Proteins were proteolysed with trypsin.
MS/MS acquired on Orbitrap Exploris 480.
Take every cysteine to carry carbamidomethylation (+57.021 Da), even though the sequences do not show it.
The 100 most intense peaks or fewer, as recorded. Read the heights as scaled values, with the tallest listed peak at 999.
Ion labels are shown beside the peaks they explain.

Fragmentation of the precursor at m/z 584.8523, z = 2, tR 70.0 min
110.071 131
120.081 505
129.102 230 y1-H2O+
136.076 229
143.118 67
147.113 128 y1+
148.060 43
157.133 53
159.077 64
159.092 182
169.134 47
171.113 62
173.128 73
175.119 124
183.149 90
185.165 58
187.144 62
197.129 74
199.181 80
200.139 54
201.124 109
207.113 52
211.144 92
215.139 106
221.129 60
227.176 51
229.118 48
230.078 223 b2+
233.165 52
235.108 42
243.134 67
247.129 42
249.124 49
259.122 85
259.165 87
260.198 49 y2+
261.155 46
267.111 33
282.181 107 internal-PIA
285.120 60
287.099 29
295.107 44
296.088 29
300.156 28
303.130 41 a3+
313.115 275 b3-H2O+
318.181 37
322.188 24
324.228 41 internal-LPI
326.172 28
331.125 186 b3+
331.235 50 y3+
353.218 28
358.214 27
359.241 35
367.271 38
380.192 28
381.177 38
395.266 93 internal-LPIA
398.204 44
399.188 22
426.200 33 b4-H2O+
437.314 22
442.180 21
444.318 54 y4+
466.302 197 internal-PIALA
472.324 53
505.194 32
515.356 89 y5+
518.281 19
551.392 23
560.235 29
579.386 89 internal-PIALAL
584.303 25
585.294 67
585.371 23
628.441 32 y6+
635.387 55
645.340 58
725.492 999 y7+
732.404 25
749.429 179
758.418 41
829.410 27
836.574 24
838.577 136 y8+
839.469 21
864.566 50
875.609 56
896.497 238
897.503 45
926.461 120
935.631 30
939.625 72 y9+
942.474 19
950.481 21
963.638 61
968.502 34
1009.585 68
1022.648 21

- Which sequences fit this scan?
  {"DNTLPIALALK": 0.99}
Further peaks fit a co-eluting peptide: SALFNYLLAR (2+, m/z 584.33): 159.08 = b2+; 175.12 = y1+; 359.24 = y3+; 472.32 = y4+; 635.39 = y5+; 749.43 = y6+; 896.50 = y7+; 1009.59 = y8+